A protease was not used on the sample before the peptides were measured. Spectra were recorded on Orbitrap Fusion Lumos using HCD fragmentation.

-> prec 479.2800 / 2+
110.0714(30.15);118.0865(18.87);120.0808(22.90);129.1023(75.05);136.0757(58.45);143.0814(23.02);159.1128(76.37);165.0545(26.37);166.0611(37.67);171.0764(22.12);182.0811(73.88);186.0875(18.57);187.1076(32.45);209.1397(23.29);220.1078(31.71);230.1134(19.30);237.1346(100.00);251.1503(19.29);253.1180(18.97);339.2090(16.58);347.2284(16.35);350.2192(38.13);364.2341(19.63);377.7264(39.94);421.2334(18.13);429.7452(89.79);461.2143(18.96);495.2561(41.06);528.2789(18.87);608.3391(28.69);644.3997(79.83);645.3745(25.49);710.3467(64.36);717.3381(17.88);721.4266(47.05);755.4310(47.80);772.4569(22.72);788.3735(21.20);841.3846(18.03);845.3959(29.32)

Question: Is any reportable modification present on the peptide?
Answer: No, there is none to report.

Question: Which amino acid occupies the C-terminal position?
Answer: Residue: tyrosine (Y).

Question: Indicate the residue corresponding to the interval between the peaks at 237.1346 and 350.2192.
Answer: Gap 113.0846: leucine or isoleucine (L/I), residue mass 113.0841.

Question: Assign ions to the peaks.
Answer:
m/z 182.08: y1 +Y
m/z 253.12: y2 +A
m/z 495.26: y4 +KN
m/z 608.34: y5 +I
m/z 721.43: y6 +L
m/z 429.75: y7 2+ +H
m/z 237.13: b2 +VH
m/z 350.22: b3 +L
m/z 421.23: y7-NH3 2+
m/z 209.14: a2
m/z 364.23: internal HLI
m/z 110.07: imm. H
m/z 136.08: imm. Y

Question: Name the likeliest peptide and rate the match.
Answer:
#1 VHLIKNAY (99%)

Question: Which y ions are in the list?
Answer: y1, y2, y4, y5, y6 and y7.

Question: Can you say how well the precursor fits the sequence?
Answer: Theoretical m/z 479.2795; mass error +1.1 ppm.

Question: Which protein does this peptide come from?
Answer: Integrin beta-2 (ITGB2, P05107), residues 353 to 360.